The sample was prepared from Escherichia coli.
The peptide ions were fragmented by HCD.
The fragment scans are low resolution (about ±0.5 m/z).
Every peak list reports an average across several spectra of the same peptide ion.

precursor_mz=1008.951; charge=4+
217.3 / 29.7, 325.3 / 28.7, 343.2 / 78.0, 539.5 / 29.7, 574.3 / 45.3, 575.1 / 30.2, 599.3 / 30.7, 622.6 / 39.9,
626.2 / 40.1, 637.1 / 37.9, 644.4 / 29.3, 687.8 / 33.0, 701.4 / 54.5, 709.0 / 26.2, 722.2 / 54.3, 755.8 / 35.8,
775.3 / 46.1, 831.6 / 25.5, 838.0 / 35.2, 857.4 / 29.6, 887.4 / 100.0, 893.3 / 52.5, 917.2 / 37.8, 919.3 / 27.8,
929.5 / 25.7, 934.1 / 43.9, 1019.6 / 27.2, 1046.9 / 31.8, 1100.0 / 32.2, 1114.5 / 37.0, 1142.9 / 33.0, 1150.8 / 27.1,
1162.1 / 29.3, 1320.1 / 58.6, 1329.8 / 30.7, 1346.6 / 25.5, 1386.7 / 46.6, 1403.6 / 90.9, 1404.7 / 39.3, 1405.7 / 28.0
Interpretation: FDTAAMSIGALSPEAHEALAEAMN[+0.9840]SIGGNSNSGEGGEDPAR [35%]; alternatively FDTAAMSIGALSPEAHEALAEAMNSIGGN[+0.9840]SNSGEGGEDPAR [15%]; alternatively FDTAAMSIGALSPEAHEALAEAMNSIGGNSN[+0.9840]SGEGGEDPAR [10%]
The peaks do not settle the modification site.
Marked peaks (top candidate):
343.2	y3
644.4	y6
701.4	y7
887.4	y9
1346.6	y14
1403.6	y15
325.3	y3-H2O
1404.7	y15 M+1